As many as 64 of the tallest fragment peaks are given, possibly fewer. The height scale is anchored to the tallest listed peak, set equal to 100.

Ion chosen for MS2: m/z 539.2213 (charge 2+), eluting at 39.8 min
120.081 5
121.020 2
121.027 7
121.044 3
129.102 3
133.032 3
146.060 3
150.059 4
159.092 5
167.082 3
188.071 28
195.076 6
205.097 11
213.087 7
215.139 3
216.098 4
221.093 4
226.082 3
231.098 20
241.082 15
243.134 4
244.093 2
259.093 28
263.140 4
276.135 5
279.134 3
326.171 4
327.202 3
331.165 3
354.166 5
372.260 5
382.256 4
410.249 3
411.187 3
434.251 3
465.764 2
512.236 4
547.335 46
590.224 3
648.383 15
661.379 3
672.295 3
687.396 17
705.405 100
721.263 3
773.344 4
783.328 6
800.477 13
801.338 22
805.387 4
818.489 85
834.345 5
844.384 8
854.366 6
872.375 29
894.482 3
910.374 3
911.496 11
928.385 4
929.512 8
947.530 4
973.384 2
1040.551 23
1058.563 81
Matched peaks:
m/z 150.059: y1 +M
m/z 590.224: y5
m/z 721.263: y6 +M
m/z 834.345: y7 +I
m/z 244.093: b2 +NE
m/z 928.385: b8
m/z 226.082: b2-H2O
m/z 910.374: b8-H2O
m/z 216.098: a2
Candidate: NEIMHSSEM
Posterior probability: 90%
Other contenders: none close
Chemical formula: C42H68N12O17S2 | Theoretical neutral mass: 1076.4267 Da | Precursor error: +1.3 ppm | Intensity explained: 4% | Cleavages seen: 4 of 8 | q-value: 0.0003 | Organism: Homo sapiens | Observed mass: 1076.428 Da

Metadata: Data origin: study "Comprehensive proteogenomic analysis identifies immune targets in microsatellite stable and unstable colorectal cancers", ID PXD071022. The origin of the sample is Homo sapiens. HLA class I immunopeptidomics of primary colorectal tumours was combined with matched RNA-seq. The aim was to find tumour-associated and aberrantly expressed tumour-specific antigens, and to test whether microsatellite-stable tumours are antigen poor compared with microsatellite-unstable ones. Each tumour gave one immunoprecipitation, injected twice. Frozen tumour tissue was homogenised and lysed in CHAPS. MHC I complexes were immunoprecipitated with W6/32, eluted with acid and peptides desalted on C18 stage tips. Runs used a nanoLC Aurora 25 cm C18 column with a 106 min gradient on an Orbitrap Ascend in DDA mode. The sample: material: primary tumor tissue (large intestine); clinical group: colorectal adenocarcinoma; extract: HLA class I peptides (W6/32 immunoprecipitation). No enzymatic digestion preceded the measurement of these peptides. The measurements were made on Orbitrap Ascend.